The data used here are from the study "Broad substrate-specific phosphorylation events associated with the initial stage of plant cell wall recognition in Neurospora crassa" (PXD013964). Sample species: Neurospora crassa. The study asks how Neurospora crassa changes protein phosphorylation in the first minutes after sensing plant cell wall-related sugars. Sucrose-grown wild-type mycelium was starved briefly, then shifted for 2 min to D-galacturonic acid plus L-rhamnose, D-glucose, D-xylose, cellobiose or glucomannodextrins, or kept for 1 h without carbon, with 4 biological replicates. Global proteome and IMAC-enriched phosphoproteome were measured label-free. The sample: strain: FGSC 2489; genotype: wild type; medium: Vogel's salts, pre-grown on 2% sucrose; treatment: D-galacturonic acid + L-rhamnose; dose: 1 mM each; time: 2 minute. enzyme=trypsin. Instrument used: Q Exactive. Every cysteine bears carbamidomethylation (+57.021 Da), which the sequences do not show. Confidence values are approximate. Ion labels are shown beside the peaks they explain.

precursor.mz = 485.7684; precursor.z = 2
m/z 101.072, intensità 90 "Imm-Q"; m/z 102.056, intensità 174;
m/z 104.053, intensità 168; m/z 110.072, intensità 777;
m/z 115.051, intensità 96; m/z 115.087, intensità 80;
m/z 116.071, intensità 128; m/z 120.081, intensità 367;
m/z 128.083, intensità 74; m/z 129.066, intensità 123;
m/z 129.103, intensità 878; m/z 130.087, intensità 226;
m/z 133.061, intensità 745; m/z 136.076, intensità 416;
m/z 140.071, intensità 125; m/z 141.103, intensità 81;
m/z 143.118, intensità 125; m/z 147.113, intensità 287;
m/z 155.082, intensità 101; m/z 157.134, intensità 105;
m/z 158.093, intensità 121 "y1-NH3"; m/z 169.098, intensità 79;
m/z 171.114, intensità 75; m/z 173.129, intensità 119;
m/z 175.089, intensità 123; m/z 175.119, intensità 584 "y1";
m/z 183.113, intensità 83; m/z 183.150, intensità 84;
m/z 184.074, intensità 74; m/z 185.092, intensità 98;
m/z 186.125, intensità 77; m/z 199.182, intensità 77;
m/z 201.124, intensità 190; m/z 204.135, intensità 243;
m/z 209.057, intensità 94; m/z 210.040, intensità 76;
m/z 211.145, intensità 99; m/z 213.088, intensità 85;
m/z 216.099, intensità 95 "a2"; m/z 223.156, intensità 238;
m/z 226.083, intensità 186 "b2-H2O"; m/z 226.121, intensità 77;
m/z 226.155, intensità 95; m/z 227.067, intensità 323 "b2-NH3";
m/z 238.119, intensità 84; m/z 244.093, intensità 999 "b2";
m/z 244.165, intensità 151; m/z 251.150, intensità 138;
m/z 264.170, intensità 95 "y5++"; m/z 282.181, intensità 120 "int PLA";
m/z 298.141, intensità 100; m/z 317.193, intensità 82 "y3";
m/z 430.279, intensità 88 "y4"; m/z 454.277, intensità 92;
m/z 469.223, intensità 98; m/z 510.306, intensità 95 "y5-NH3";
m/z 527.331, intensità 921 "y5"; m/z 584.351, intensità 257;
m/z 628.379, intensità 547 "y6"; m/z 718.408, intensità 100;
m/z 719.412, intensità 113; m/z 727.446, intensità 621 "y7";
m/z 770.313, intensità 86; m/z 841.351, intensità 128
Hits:
1. DQVTPLAAR [99%]
Calculated monoisotopic mass: 969.5243 Da
Precursor error: -2.2 ppm
Protein's organism: Neurospora crassa
Neutral mass: 969.522 Da
Residues whose order the peaks leave open: D1-Q2